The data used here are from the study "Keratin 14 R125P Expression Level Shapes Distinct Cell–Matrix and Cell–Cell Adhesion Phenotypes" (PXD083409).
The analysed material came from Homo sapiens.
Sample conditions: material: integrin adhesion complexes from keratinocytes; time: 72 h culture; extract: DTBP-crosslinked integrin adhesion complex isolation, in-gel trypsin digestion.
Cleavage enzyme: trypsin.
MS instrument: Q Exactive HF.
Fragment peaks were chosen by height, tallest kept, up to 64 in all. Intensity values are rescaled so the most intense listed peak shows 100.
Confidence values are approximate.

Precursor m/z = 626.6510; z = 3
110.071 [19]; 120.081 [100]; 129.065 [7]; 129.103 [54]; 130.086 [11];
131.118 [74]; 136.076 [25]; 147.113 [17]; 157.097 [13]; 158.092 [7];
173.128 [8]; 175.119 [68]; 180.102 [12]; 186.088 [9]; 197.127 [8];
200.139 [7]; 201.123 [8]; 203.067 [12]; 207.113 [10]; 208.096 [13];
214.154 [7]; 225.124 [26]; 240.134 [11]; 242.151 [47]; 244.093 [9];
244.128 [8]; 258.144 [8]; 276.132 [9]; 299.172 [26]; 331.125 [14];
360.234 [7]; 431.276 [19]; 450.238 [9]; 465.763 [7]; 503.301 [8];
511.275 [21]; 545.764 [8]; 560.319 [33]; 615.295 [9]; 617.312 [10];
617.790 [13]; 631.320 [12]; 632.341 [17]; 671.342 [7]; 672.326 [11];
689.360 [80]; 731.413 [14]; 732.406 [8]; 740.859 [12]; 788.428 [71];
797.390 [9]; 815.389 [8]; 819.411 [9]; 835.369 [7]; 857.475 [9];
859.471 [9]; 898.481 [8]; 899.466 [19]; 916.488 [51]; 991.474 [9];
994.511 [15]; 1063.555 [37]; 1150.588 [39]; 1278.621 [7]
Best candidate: LQGVSDQSFQVEEAK(cam)R
How sure: fairly high
Modifications: carbamidomethylation on K15
Chemical formula: C79H128N24O29
Precursor error: +1.7 ppm
Intensity explained: 66%
Bonds covered: 12 of 15
Protein: Laminin subunit gamma-2 (LAMC2, Q13753)
Position in protein: 858-873
Stretches of unproven order: L1-Q2, S5-Q7
Interpreted peaks: 120.08 Imm-F; 129.10 int. GV-CO; 157.10 int. GV; 158.09 y1-NH3; 175.12 y1; 186.09 int. QG; 203.07 int. SD; 214.15 a2; 225.12 b2-NH3; 242.15 b2; 244.09 int. DQ; 244.13 int. GVS; 276.13 int. FQ; 299.17 b3; 331.13 int. SDQ; 360.23 y2; 431.28 y3; 450.24 y7-NH3++; 560.32 y4; 631.32 y10-NH3++; 671.34 y5-H2O; 672.33 y5-NH3; 689.36 y5; 740.86 y12++; 788.43 y6; 815.39 b8; 898.48 y7-H2O; 899.47 y7-NH3; 916.49 y7; 1063.56 y8; 1150.59 y9